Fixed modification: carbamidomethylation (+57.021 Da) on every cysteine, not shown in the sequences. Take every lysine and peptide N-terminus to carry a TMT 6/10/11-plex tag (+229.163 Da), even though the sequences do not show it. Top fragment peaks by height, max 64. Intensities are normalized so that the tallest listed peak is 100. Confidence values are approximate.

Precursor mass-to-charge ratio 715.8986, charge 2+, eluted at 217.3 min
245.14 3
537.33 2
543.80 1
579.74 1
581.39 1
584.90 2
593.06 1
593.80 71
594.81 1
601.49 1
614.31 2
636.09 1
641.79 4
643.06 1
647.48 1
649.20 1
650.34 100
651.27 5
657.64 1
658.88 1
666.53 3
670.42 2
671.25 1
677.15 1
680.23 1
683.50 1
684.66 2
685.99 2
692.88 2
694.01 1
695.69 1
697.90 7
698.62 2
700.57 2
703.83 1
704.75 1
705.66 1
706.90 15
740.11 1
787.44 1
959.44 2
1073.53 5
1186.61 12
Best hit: AALETDENLLL
Conf.: 90%
PTMs: only the fixed ones
Intensity explained: 13%
Observed mass: 1429.783 Da
Specificity: one end was not made by the enzyme
Order not shown by the fragments: A1-N8
Interpreted peaks: 245.14 (y2), 706.90 (p-H2O^2), 1073.53 (b8), 1186.61 (b9)

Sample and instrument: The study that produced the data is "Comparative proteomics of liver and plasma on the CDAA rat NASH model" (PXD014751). Biological source: Rattus norvegicus. Recorded for this sample: strain: Han Wistar (RjHan:WI); time: 12 weeks on diet; diet: CDAA and CSAA animals mixed in one TMT plex. Protein cleavage by trypsin. For these measurements the instrument was Orbitrap Fusion Lumos and fragmentation was done by CID. The fragment scans are low resolution (about ±0.5 m/z).